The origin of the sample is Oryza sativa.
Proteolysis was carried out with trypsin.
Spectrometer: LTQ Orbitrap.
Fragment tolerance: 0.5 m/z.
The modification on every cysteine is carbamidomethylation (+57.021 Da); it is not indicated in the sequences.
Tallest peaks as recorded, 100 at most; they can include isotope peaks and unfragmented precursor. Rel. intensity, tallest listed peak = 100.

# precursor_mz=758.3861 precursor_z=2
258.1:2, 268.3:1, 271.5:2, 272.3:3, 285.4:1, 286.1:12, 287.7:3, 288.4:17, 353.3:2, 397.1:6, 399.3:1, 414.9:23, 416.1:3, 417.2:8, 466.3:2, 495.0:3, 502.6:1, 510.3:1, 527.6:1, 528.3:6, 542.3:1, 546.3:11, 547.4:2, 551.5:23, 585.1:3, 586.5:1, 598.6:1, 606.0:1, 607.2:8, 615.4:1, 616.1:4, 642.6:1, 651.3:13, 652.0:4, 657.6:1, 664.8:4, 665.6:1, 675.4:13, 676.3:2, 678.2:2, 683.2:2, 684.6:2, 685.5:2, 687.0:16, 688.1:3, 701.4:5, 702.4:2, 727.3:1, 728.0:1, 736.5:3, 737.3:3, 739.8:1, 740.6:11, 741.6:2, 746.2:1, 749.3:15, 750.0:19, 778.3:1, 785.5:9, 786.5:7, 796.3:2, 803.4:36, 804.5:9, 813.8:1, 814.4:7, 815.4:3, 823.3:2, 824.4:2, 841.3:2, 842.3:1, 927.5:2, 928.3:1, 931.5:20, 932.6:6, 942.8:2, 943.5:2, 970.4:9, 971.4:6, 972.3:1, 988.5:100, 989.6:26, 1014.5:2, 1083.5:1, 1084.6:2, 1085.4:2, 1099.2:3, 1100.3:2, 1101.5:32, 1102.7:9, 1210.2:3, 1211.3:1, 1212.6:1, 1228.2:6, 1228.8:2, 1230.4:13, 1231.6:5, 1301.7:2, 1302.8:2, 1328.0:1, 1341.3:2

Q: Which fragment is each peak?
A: 417.2 [y3 +ELR], 546.3 [y4 +E], 675.4 [y5 +E], 803.4 [y6 +Q], 931.5 [y7 +K], 988.5 [y8 +G], 495.0 [y8^2], 1101.5 [y9 +I], 551.5 [y9^2], 651.3 [y11^2 +AE], 687.0 [y12^2 +A], 286.1 [b3 +[Acetyl]-TAA], 585.1 [b6 +EIG], 970.4 [b9 +KQE], 397.1 [b4-H2O], 823.3 [b8-H2O], 749.3 [precursor-H2O^2], 547.4 [y4 13C], 676.3 [y5 13C], 804.5 [y6 13C], 932.6 [y7 13C], 989.6 [y8 13C], 1102.7 [y9 13C]

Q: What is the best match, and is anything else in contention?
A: [Acetyl]-TAAEIGKQEEELR [secure, 99%]

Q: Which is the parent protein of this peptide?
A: Nascent polypeptide associated complex alpha chain (Os05g0373700, Q6I5P5), residues 2 to 14.

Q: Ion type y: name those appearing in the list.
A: y3, y4, y5, y6, y7, y8, y9, y11 and y12.

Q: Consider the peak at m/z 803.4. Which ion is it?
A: Assignment for m/z 803.4: y6, i.e. the last 6 residues (QEEELR), charge 1+.